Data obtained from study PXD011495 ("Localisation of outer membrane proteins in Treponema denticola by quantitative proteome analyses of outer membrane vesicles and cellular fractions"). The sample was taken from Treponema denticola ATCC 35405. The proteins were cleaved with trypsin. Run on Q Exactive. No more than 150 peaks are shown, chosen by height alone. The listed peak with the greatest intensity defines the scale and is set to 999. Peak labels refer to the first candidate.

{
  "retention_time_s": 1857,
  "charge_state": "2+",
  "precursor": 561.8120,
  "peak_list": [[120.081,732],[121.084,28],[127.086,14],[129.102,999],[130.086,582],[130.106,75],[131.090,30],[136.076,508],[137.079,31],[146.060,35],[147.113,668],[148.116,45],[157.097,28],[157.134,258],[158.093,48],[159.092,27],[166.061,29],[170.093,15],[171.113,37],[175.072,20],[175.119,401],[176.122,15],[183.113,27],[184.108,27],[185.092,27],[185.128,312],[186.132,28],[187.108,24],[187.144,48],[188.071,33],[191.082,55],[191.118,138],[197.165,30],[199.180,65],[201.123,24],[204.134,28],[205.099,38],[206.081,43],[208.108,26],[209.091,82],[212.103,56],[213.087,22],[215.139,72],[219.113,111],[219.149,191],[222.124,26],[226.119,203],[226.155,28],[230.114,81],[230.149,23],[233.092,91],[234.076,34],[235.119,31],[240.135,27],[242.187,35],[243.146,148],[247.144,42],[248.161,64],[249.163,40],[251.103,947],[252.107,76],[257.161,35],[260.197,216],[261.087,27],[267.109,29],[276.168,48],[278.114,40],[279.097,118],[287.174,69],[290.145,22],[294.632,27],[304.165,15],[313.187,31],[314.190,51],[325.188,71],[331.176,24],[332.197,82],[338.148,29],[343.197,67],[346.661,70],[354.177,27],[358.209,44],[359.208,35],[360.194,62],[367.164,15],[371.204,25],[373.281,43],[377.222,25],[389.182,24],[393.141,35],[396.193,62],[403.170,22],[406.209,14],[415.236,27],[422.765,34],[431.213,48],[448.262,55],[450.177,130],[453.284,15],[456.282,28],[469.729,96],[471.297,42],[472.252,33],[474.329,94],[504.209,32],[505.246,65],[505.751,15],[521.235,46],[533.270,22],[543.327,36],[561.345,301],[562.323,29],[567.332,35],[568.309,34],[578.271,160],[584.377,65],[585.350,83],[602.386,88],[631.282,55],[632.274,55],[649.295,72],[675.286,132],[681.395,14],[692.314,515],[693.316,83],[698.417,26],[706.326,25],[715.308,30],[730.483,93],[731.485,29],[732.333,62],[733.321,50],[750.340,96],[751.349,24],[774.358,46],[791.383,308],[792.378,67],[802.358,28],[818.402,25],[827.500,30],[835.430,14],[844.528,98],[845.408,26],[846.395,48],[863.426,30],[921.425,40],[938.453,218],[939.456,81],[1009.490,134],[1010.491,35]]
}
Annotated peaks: y1 +K at 147.113, y2 +I at 260.197, y3 +L at 373.281, y4 +T at 474.329, y5 +Q at 602.386, y6 +K at 730.483, y7 +N at 844.528, y7(2+) at 422.765, b2 +DY at 279.097, b3 +N at 393.141, b4 +K at 521.235, b5 +Q at 649.295, b6 +T at 750.340, b7 +L at 863.426, y1-18 at 129.102, y1-17 at 130.086, y2-18 at 242.187, y5-18 at 584.377, y7-17 at 827.500, b2-18 at 261.087, b4-17 at 504.209, b5-18 at 631.282, b5-17 at 632.274, b6-18 at 732.333, b6-17 at 733.321, b6-17(2+) at 367.164, b7-18 at 845.408, b7-17 at 846.395, a2 at 251.103, a7 at 835.430, QTL-18 internal at 325.188, QTL internal at 343.197, KQT internal at 358.209, NKQ internal at 371.204, YNK internal at 406.209, QTLI internal at 456.282, NKQT internal at 472.252, immonium Y at 136.076, y1-18 iso1 at 130.106, y1-17 iso1 at 131.090, immonium Y iso1 at 137.079, y1 iso1 at 148.116, a2 iso1 at 252.107, y6 iso1 at 731.485, b6 iso1 at 751.349
Possible peptides:
* DYNKQTLIK, probability 0.99
Monoisotopic mass: 1121.6081 Da; Share of listed intensity explained: 43%; Bond coverage: 7 of 8; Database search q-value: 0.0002; Protein match: DUF2271 domain-containing protein (TDE_0525, Q73QB8); Species: Treponema denticola; Residues whose order the peaks leave open: D1-Y2